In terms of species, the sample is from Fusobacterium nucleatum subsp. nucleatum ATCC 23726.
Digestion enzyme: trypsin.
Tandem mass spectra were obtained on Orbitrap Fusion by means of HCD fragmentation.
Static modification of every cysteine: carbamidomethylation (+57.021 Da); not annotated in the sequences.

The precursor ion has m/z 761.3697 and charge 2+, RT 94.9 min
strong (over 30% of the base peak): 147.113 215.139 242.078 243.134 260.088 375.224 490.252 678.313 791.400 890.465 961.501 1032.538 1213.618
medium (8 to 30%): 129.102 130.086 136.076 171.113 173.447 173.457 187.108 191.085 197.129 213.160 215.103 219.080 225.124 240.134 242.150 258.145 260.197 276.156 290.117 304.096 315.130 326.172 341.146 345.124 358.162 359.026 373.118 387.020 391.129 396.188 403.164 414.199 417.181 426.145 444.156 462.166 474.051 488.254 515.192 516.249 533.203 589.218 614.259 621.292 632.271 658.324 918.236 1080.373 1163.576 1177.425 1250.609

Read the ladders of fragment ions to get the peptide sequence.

The 2+ precursor at m/z 761.3697 corresponds to a neutral mass of 1520.725 Da.

y series from the C-terminal end, starting value H2O + H+ (19.018):
y1 147.113: +128.095 = K
y2 276.156: +129.043 = E
y3 375.224: +99.068 = V
y4 490.252: +115.028 = D
y5 621.292: +131.040 = M
y6 678.313: +57.021 = G
y7 791.400: +113.087 = L/I
y8 890.465: +99.065 = V
y9 961.501: +71.036 = A
y10 1032.538: +71.037 = A
y11 1163.576: +131.038 = M
y12 1250.609: +87.033 = S
What is left from the last y ion to MH+: 271.12 = a gap that could be D + R

Take a proton (1.007) as the start and read the b series from the N-terminus:
b2 215.103: +214.096 = a gap that could be D + V
b(n) 632.271: +417.168 = a gap, left open

b 215.103 plus y 1250.609 differs from the neutral mass plus two protons by 57.03 = G

Together the steps give {214.096}GSMAAVLGMDVEK, with each open stretch written as its mass. L stands for leucine or isoleucine, which have the same mass.

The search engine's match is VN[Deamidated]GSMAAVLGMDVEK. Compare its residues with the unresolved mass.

- VN[Deamidated]: calculated 214.095, observed 214.096
Total: 1520.721 Da calculated, 1520.725 Da from the precursor.

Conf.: firm, 98%
Ion assignments: 791.400 = y7 | 678.313 = y6 | 961.501 = y9 | 1032.538 = y10 | 890.465 = y8 | 375.224 = y3 | 147.113 = y1 | 242.078 = int. N[Deamidated]GS-H2O | 260.088 = int. N[Deamidated]GS | 490.252 = y4 | 129.102 = y1-H2O | 417.181 = int. LGMD | 276.156 = y2 | 258.145 = y2-H2O | 304.096 = int. GMD | 632.271 = b7 | 130.086 = y1-NH3 | 215.103 = b2 | 219.080 = int. SM | 621.292 = y5 | 242.150 = int. AAV | 391.129 = int. N[Deamidated]GSM | 341.146 = b4-H2O | 171.113 = int. AV | 1163.576 = y11 | 403.164 = int. GMDV | 614.259 = b7-H2O | 187.108 = a2 | 290.117 = int. SMA | 1250.609 = y12 | 213.160 = int. VL | 191.085 = int. SM-CO